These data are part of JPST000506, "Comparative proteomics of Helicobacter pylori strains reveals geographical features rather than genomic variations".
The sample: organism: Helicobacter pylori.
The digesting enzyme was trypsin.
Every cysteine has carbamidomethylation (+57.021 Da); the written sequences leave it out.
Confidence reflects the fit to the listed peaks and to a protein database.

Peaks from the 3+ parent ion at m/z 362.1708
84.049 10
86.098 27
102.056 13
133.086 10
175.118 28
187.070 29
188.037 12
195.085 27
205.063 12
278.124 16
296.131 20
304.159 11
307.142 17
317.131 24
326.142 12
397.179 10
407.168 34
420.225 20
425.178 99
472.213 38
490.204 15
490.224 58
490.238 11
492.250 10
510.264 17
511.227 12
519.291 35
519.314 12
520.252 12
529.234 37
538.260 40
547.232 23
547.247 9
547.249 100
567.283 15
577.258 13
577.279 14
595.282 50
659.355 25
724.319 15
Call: GHTELGEGER
Confidence: secure
Other candidates: nothing close
Modifications: none
Formula: C43H69N15O18
Matched intensity: 63%
Measured neutral mass: 1083.491 Da
Stretches of unproven order: G1-H2
Explained peaks: 175.118 -> y1, 304.159 -> y2, 490.224 -> y4, 547.247 -> y5, 195.085 -> b2, 296.131 -> b3, 425.178 -> b4, 538.260 -> b5, 595.282 -> b6, 724.319 -> b7, 472.213 -> y4-H2O, 529.234 -> y5-H2O, 278.124 -> b3-H2O, 407.168 -> b4-H2O, 520.252 -> b5-H2O, 577.279 -> b6-H2O, 397.179 -> a4, 510.264 -> a5, 567.283 -> a6, 187.070 -> internal GE, 86.098 -> imm(L/I), 102.056 -> imm(E)